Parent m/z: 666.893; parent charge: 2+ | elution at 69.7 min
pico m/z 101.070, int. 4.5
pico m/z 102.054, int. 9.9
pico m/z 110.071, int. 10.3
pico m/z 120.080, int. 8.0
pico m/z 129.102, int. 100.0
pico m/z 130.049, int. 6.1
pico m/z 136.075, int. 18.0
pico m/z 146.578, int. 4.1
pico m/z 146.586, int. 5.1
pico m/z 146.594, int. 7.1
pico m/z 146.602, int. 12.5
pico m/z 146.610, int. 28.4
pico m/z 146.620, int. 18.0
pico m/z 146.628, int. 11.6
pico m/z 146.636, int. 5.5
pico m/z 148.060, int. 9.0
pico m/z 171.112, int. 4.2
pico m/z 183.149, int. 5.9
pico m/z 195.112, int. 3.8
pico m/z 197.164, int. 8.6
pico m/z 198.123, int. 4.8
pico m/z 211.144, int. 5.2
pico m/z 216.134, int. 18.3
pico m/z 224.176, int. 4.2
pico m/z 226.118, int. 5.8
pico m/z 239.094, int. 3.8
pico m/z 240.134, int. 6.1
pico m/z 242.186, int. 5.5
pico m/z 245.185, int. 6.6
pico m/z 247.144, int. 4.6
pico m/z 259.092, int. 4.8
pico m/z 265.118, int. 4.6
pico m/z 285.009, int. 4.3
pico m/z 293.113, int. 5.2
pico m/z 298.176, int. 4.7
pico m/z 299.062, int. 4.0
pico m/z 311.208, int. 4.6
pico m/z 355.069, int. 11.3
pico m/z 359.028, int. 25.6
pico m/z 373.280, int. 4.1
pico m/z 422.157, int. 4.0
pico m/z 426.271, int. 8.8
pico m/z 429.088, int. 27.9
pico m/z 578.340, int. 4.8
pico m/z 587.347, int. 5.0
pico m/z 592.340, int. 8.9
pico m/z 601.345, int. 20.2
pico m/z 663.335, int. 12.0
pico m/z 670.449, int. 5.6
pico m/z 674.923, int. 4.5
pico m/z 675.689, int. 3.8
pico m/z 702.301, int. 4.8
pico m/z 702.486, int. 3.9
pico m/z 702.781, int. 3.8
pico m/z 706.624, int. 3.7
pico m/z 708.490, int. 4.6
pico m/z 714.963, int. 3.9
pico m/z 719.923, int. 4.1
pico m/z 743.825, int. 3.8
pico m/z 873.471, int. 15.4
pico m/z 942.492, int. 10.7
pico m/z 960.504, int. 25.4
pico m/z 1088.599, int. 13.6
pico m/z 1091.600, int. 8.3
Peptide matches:
#1 KLYEEPLSKLI	0.99
Modifications: none
Calculated monoisotopic mass: 1331.7701 Da
Explained intensity: 30%
Bonds covered: 6 of 10
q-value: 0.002
Fragment matches:
m/z 245.185: y2
m/z 373.280: y3
m/z 670.449: y6
m/z 1091.600: y9
m/z 242.186: b2
m/z 663.335: b5
m/z 873.471: b7
m/z 960.504: b8
m/z 1088.599: b9
m/z 601.345: b10(2+)
m/z 224.176: b2-H2O
m/z 942.492: b8-H2O
m/z 592.340: b10-H2O(2+)
m/z 298.176: int. PLS
m/z 422.157: int. YEE
m/z 426.271: int. PLSK
m/z 102.054: E immonium
m/z 136.075: Y immonium

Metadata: Origin (species): Homo sapiens. Conditions of this sample: run type: fraction series; strain: SK-N-MC expressing HLA-A*02:01; material: cells; health: Ewing sarcoma; treatment: interferon gamma; dose: 100 IU/mL; time: 24 h; extract: HLA class I peptides (bb7.2 immunoprecipitation); fraction: 8. Protease digestion: not performed. Spectra were acquired by HCD fragmentation; the instrument was Orbitrap Fusion.